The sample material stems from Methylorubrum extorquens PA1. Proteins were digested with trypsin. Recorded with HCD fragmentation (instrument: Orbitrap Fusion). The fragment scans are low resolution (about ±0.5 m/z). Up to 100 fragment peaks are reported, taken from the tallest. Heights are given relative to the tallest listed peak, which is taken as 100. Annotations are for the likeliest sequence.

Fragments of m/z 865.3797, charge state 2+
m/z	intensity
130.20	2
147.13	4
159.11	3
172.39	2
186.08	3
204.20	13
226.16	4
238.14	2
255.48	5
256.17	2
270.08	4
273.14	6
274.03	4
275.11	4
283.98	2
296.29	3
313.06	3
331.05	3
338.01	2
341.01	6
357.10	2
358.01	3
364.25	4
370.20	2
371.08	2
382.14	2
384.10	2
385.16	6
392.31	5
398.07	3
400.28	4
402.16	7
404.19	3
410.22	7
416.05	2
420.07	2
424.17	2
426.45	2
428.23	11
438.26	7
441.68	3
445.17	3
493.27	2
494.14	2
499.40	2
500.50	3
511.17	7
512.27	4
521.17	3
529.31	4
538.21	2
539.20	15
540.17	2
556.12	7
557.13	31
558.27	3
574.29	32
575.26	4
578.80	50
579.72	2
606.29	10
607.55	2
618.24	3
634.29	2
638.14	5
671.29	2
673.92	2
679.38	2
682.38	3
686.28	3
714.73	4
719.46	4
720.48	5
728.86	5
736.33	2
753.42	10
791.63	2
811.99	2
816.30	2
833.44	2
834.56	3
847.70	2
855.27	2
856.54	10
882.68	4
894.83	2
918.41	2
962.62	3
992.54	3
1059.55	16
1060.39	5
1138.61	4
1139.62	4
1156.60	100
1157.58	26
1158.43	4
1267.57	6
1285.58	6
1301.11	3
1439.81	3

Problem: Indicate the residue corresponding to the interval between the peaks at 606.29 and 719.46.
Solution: A difference of 113.17 is observed; it matches leucine or isoleucine (L/I), residue mass 113.08.

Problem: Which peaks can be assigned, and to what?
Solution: 147.13 (y1), 204.20 (y2), 404.19 (y4), 606.29 (y6), 719.46 (y7), 833.44 (y8), 1059.55 (y10), 1156.60 (y11), 578.80 (y11^2), 1285.58 (y12), 445.17 (b5), 574.29 (b6), 671.29 (b7), 130.20 (y1-NH3), 1138.61 (y11-H2O), 1139.62 (y11-NH3), 1267.57 (y12-H2O), 256.17 (b3-H2O), 428.23 (b5-NH3), 557.13 (b6-NH3), 856.54 (precursor-H2O^2), 558.27 (b6-NH3 13C), 575.26 (b6 13C), 1060.39 (y10 13C), 1157.58 (y11 13C)

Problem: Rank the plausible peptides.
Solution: GDTGNEPPENLSDEAGK, probability 0.99

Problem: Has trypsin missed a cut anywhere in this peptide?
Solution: None.

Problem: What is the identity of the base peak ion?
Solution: The annotation at m/z 1156.60 is y11, which stands for the last 11 residues (PPENLSDEAGK), charge 1+.